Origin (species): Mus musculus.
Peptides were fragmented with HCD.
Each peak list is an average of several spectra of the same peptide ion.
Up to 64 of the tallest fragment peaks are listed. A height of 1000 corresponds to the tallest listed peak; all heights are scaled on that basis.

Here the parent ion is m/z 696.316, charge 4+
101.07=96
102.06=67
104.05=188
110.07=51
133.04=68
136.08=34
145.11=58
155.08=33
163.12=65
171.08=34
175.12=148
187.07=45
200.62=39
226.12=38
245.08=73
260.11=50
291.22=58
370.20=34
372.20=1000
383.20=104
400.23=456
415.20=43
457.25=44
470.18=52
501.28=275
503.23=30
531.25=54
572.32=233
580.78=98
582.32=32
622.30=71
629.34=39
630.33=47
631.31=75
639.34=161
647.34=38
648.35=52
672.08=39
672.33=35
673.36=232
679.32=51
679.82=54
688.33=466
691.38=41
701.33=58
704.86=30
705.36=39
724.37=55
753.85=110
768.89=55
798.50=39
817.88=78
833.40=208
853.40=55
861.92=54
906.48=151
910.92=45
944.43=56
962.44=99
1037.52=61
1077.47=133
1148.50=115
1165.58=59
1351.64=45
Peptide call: [+144.1021]-SGT[+79.9663]PPRPGSVTNMQADEC[+57.0215]TATPQR
Posterior probability: 0.70
Other contenders: [+144.1021]-S[+79.9663]GTPPRPGSVTNMQADEC[+57.0215]TATPQR - 0.25
Peaks accounted for (first sequence): [(101.07, "imm(Q)"), (102.06, "imm(E)"), (104.05, "imm(M)"), (133.04, "imm(C(cam))"), (145.11, "whole tag"), (155.08, "internal PG"), (175.12, "y1"), (187.07, "internal AD"), (200.62, "y3 2+"), (226.12, "internal PQ"), (245.08, "internal DE"), (260.11, "internal MQ"), (372.20, "b3-H3PO4"), (383.20, "y3-NH3"), (400.23, "y3"), (470.18, "b3"), (501.28, "y4"), (531.25, "b9 2+"), (572.32, "y5"), (580.78, "b10 2+"), (582.32, "b11-H3PO4 2+"), (622.30, "b11-H2O 2+"), (631.31, "b11 2+"), (639.34, "b12-H3PO4 2+"), (673.36, "y6"), (679.32, "b12-H2O 2+"), (679.82, "b12-H2O 2+ iso1"), (688.33, "b12 2+"), (704.86, "b13-H3PO4 2+"), (705.36, "b13-H3PO4 2+ iso1"), (753.85, "b13 2+"), (768.89, "b14-H3PO4 2+"), (817.88, "b14 2+"), (833.40, "y7"), (853.40, "b15 2+"), (861.92, "b16-H3PO4 2+"), (910.92, "b16 2+"), (944.43, "y8-H2O"), (962.44, "y8"), (1077.47, "y9"), (1148.50, "y10")]